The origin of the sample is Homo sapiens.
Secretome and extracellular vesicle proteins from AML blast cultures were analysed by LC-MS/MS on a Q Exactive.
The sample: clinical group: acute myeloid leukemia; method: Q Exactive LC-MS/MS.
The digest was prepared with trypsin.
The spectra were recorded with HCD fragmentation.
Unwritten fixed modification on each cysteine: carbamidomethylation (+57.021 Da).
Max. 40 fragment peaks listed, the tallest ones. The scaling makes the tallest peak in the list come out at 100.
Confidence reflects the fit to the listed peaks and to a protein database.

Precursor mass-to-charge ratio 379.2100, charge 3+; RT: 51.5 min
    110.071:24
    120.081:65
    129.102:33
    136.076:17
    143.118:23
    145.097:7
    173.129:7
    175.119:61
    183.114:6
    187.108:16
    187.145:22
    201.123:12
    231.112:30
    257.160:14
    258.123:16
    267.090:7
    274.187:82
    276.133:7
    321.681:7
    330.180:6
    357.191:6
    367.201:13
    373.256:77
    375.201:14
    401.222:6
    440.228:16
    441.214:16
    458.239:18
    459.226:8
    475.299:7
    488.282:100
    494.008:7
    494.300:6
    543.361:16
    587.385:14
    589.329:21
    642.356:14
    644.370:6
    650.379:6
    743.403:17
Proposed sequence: QFVTATDVVR - almost certain
Error: +4.3 ppm
Share of listed intensity explained: 65%
Bonds covered: 7 of 9
From protein: Plastin-2 (LCP1, P13796)
Position in protein: 348-357
Protein's organism: Homo sapiens
Measured neutral mass: 1134.608 Da
Residues whose order the peaks leave open: Q1-F2, T4-A5
Assignments:
- 120.081: imm F
- 173.129: internal VT-CO
- 175.119: y1+
- 183.114: internal VT-H2O
- 201.123: internal VT
- 257.160: y2-NH3+
- 258.123: b2-H2O+
- 274.187: y2+
- 276.133: b2+
- 321.681: y6-H2O++
- 357.191: b3-H2O+
- 373.256: y3+
- 375.201: b3+
- 458.239: b4-H2O+
- 459.226: b4-NH3+
- 488.282: y4+
- 589.329: y5+
- 642.356: y6-H2O+
- 743.403: y7-H2O+